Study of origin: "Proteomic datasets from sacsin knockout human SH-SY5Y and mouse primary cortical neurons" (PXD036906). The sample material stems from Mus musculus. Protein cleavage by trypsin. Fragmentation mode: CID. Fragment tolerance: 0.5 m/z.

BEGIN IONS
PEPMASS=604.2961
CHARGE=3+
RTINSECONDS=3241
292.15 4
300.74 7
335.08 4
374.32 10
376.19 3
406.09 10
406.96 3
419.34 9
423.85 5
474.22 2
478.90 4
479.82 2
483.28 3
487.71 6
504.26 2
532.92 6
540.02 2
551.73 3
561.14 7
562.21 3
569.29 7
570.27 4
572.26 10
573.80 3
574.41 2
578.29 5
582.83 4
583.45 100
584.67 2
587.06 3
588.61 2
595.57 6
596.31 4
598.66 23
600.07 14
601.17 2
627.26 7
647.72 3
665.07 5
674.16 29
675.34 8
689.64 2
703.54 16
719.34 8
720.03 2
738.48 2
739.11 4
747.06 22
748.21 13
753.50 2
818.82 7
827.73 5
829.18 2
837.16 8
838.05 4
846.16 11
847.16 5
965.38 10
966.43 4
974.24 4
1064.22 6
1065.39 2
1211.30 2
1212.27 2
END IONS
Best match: [+229.1629]-DSELYQVFH[+57.0215]AC[+57.0215]R (good, 90%)
Precursor error: -0.4 ppm | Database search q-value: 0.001 | From protein: Dihydropyrimidinase-related protein 5 (Dpysl5, Q9EQF6) | Position in protein: 171-182 | Neutral mass: 1809.866 Da
Interpreted peaks:
y2: 335.08
y5++ or y8-NH3+++: 374.32
y3: 406.09
y3 iso1: 406.96
b5++: 419.34
y7++: 487.71
b3: 561.14
b3 iso1: 562.21
y8++: 569.29
y4: 600.07
y4 iso1: 601.17
b4: 674.16
b4 iso1: 675.34
b9++: 703.54
y5: 747.06
y5 iso1: 748.21
b11++: 818.82
b5: 837.16
b5 iso1: 838.05
y6: 846.16
y6 iso1: 847.16
b6: 965.38
b6 iso1: 966.43
y7: 974.24
b7: 1064.22
b7 iso1: 1065.39
b8: 1211.30